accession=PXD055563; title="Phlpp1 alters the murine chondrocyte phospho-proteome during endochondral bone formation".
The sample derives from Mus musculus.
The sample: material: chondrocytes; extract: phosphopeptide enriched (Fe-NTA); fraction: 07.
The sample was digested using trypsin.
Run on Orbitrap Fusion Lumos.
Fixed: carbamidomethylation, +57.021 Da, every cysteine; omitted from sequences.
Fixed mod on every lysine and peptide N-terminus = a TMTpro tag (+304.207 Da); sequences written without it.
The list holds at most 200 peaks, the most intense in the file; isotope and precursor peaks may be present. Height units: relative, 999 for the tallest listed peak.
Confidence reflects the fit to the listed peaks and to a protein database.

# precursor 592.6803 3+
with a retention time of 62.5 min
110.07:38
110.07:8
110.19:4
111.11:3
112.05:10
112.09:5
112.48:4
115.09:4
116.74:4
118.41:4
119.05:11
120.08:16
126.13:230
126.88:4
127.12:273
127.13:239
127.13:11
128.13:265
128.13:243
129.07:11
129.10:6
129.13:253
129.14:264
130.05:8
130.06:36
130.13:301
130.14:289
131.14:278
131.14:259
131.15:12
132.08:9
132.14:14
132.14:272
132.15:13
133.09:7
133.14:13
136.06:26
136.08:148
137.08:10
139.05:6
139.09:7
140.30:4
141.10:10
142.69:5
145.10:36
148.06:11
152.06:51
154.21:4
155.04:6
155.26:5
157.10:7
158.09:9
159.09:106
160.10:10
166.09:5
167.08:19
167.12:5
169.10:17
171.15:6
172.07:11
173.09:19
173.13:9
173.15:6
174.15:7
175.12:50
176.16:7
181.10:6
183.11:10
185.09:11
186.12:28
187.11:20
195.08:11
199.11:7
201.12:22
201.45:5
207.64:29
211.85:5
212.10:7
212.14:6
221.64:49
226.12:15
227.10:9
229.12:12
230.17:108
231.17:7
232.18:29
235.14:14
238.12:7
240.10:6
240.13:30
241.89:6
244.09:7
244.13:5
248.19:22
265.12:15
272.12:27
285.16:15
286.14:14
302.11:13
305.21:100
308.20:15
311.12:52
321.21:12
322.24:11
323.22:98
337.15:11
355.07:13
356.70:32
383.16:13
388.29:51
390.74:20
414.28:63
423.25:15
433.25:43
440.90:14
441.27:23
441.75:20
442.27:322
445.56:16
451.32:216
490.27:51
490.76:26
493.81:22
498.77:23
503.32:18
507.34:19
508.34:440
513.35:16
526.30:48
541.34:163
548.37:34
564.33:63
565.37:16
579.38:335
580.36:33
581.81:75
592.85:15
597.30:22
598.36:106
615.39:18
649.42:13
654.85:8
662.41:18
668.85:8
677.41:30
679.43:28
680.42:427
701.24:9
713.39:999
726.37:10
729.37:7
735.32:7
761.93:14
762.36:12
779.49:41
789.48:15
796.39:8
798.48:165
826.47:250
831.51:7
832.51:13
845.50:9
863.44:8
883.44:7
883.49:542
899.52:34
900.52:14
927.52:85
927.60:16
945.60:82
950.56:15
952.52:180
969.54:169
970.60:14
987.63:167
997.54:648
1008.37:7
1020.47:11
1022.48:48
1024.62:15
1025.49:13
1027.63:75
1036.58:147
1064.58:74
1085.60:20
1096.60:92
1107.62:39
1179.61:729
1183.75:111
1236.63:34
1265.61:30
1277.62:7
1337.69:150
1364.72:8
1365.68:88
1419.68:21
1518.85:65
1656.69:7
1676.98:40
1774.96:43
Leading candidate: HVGDLGNVTAGK
ID confidence: almost certain
Modified residues: only the fixed ones; Chemical formula: C65[13C]14H132N18[15N]4O23; Theoretical neutral mass: 1775.0187 Da; Organism: Mus musculus; Neutral mass: 1775.019 Da
Annotation: H immonium (110.07), reporter ion (126.13), reporter ion (127.12), reporter ion (127.13), reporter ion (127.13), reporter ion (128.13), reporter ion (128.13), int AG (129.07), int VG-CO (129.10), reporter ion (129.13), reporter ion (129.14), reporter ion (130.13), reporter ion (130.14), reporter ion (131.14), reporter ion (131.14), reporter ion (131.15), reporter ion (132.14), reporter ion (132.14), reporter ion (132.15), reporter ion (133.14), int TA-CO (145.10), int VG (157.10), int GN (172.07), int TA (173.09), int VT-CO (173.13), int VT-H2O (183.11), int VT (201.12), b1++ (221.64), int DL (229.12), int VGD (272.12), int LGN (285.16), int GDL (286.14), cleaved tag (305.21), a1 (414.28), b6-H2O++ (433.25), b1 (442.27), y1 (451.32), b7-H2O++ (490.27), b7-NH3++ (490.76), y2 (508.34), a2 (513.35), b2 (541.34), y3 (579.38), b3 (598.36), b11-NH3++ (654.85), y4-H2O (662.41), y4 (680.42), b4 (713.39), y5 (779.49), a5 (798.48), b5 (826.47), b6 (883.49), y7 (950.56), a7 (969.54), b7 (997.54), b8 (1096.60)